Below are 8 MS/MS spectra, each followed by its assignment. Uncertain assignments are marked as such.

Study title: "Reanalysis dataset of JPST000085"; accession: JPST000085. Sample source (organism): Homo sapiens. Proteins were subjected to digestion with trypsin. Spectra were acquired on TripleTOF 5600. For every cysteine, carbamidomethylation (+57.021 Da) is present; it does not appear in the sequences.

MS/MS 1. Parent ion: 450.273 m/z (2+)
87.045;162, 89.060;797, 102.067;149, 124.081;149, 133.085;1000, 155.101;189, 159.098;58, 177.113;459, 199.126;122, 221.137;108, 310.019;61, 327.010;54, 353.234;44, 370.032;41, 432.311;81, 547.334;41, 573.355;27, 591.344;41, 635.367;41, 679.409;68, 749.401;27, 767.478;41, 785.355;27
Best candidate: unidentified
Measured neutral mass: 898.531 Da

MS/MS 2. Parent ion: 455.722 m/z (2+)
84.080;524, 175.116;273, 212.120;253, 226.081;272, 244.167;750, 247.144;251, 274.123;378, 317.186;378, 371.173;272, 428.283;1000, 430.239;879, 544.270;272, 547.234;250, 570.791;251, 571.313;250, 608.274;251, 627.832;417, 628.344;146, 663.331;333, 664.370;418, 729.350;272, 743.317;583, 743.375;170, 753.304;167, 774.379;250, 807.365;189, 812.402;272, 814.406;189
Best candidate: not identified
Measured neutral mass: 909.429 Da

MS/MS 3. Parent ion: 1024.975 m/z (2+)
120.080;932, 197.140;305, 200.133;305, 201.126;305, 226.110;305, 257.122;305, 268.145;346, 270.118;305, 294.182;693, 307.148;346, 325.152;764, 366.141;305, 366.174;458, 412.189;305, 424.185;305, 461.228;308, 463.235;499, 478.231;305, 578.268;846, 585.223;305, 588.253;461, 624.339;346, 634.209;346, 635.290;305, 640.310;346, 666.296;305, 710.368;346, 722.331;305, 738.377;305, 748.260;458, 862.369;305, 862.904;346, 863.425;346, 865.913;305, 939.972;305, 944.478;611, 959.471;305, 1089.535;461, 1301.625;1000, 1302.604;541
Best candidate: unassigned
Measured neutral mass: 2047.935 Da

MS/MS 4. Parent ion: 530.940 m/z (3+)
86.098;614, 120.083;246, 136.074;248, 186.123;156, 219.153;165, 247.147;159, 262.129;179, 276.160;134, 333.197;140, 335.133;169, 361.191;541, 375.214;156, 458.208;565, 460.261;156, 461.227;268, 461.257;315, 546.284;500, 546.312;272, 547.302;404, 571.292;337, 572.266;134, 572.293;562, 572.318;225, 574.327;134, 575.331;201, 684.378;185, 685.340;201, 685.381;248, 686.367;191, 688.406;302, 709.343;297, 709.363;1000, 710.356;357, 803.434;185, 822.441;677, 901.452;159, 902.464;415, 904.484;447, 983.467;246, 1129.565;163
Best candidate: no peptide assigned
Measured neutral mass: 1589.798 Da

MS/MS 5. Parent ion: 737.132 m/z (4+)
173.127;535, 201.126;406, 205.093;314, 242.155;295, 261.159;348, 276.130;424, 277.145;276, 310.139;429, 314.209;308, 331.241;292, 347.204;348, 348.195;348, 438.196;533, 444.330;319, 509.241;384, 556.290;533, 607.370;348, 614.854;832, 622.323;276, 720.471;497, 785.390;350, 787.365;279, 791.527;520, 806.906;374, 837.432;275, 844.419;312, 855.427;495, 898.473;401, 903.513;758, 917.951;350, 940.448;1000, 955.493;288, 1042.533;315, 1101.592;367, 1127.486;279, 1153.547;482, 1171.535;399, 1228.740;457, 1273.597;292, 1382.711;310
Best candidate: none found
Measured neutral mass: 2944.499 Da

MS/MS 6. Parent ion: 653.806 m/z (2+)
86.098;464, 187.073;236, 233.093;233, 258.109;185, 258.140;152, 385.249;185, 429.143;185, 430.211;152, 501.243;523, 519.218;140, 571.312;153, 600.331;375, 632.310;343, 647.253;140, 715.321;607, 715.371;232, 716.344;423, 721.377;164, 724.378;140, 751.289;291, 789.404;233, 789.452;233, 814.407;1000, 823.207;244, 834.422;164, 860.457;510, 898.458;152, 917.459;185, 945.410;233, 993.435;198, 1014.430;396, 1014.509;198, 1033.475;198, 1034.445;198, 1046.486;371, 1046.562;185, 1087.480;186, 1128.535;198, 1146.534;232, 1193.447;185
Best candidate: EMGEAFAADIPR (prob. 0.50) or none of these (prob. 0.50)
Measured neutral mass: 1305.597 Da
Fragment assignments: imm. L/I 86.098, a2 233.093, y3 385.249, b4-H2O 429.143, y5 571.312, b6-H2O 647.253, y8 860.457

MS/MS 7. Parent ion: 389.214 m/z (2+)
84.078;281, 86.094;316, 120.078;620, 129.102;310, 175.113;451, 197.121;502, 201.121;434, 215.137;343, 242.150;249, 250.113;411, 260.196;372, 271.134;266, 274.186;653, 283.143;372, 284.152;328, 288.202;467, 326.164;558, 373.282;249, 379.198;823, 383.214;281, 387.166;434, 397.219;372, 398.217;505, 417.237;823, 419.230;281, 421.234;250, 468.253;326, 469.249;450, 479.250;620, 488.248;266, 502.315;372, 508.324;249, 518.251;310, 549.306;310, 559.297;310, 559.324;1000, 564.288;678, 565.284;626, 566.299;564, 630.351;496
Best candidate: none found
Measured neutral mass: 776.413 Da

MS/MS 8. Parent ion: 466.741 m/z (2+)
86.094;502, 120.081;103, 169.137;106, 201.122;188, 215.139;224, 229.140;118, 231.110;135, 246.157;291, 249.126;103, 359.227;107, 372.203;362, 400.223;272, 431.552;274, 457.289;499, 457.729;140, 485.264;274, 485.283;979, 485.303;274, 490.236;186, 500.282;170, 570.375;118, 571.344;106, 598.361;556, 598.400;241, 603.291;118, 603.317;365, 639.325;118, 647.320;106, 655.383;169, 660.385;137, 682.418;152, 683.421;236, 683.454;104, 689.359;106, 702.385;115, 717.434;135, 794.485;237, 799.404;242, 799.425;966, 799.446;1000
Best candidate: unknown
Measured neutral mass: 931.467 Da